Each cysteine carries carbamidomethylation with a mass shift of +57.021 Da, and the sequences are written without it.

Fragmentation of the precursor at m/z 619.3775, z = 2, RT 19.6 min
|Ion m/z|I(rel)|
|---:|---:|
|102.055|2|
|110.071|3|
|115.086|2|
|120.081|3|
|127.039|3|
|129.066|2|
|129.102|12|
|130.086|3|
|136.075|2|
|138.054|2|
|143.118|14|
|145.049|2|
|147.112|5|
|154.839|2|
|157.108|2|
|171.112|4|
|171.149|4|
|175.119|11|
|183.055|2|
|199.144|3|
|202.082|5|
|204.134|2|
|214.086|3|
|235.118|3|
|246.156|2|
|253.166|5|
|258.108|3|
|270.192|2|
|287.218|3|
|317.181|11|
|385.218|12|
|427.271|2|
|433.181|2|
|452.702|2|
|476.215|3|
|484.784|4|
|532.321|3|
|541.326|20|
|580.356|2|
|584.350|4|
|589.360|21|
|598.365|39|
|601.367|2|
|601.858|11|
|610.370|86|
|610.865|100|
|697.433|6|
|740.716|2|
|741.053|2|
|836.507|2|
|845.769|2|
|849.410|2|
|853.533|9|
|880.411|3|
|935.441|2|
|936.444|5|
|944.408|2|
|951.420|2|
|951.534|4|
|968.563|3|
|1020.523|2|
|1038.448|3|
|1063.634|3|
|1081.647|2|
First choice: IRDRLPVNVR (99%)
Mods: none; Formula: C53H96N20O14; Theoretical neutral mass: 1236.7415 Da; Precursor mass error: -0.8 ppm; Bonds covered: 5 of 9; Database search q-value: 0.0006; Species: Homo sapiens; Observed mass: 1236.740 Da
Annotated peaks: 175.119 (y1 +R) | 584.350 (y5) | 697.433 (y6 +L) | 853.533 (y7 +R) | 427.271 (y7(2+)) | 968.563 (y8 +D) | 484.784 (y8(2+)) | 270.192 (b2 +IR) | 385.218 (b3 +D) | 1063.634 (b9) | 532.321 (b9(2+)) | 157.108 (y1-H2O) | 836.507 (y7-NH3) | 951.534 (y8-NH3) | 253.166 (b2-NH3) | 610.370 (precursor-H2O(2+)) | 610.865 (precursor-NH3(2+))

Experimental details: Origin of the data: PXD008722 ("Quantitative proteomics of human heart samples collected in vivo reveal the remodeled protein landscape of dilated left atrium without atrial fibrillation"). The specimen is from Homo sapiens. Experimental condition: material: right atrium biopsy; clinical group: mitral valve regurgitation; fraction: 11. Proteins were cut into peptides with trypsin. Instrument and fragmentation method: Q Exactive, HCD.